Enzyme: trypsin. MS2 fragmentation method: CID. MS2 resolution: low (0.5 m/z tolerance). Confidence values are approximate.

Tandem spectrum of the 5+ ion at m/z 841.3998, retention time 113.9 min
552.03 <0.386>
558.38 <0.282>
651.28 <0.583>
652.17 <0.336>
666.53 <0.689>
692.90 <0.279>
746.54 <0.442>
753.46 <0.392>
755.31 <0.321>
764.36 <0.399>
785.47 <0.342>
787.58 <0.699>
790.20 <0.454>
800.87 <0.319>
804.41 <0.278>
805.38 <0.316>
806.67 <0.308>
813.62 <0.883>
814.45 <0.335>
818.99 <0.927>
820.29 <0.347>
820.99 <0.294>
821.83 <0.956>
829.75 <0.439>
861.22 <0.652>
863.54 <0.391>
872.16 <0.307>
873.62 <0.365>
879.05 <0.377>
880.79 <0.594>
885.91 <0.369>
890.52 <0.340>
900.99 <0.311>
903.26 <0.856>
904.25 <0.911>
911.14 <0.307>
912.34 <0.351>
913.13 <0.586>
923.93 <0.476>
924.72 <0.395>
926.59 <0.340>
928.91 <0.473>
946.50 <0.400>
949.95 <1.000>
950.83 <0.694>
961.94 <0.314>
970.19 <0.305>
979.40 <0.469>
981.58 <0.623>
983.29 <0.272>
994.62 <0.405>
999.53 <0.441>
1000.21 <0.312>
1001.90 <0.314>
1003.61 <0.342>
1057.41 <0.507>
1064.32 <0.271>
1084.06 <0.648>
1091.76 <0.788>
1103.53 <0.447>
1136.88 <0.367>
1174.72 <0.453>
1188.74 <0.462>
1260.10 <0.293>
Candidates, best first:
1. MLGQTPTKEELDAIIEEVDEDGSGTIDFEEFLVMM(+15.99)VR | 50%
2. MLGQTPTKEELDAIIEEVDEDGSGTIDFEEFLVM(+15.99)MVR | 40%
These differ only in where the modification sits.
Annotation under the best match: 558.38 = b10^2, 651.28 = y5, 764.36 = y6, 820.99 = b15^2, 999.53 = b18^2, 1103.53 = y19^2